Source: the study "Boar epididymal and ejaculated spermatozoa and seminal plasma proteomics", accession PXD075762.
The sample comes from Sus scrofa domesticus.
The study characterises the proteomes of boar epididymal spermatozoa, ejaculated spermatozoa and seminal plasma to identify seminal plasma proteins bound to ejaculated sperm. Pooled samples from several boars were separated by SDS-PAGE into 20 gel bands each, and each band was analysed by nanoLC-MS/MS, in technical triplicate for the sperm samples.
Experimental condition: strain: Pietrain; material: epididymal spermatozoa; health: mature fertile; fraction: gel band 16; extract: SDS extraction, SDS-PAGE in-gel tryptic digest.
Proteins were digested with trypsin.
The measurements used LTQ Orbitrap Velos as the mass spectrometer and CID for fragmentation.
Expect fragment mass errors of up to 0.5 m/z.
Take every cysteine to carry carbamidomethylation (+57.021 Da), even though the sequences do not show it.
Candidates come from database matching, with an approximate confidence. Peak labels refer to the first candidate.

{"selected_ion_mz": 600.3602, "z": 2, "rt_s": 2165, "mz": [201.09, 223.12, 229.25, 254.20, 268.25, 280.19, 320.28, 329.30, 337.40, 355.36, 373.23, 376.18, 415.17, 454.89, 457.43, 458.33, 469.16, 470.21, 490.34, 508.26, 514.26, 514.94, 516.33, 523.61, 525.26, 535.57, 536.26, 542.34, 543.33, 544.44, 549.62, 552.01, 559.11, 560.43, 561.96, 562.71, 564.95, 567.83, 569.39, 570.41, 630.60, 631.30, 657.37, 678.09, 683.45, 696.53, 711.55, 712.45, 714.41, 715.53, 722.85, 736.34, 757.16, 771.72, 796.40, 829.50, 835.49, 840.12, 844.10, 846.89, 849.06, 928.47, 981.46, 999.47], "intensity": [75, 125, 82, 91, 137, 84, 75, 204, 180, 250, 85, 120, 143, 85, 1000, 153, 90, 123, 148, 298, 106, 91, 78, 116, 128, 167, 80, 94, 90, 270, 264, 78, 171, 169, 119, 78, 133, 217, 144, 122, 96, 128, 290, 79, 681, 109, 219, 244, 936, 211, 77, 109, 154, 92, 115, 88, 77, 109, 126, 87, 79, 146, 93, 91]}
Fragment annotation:
457.43 → y4
657.37 → y6
329.30 → y6²⁺
714.41 → y7
514.26 → y10²⁺
564.95 → y11²⁺
373.23 → b4
320.28 → y6-H2O²⁺
268.25 → b3-H2O
525.26 → b6-H2O
715.53 → y7 iso1
Putative IDs: {"ATLSIGSIPGRK": "99%"}
Mods: none | Molecular formula: C52H94N16O16 | Precursor error: +2.1 ppm | Share of listed intensity explained: 31% | Precursor neutral mass: 1198.706 Da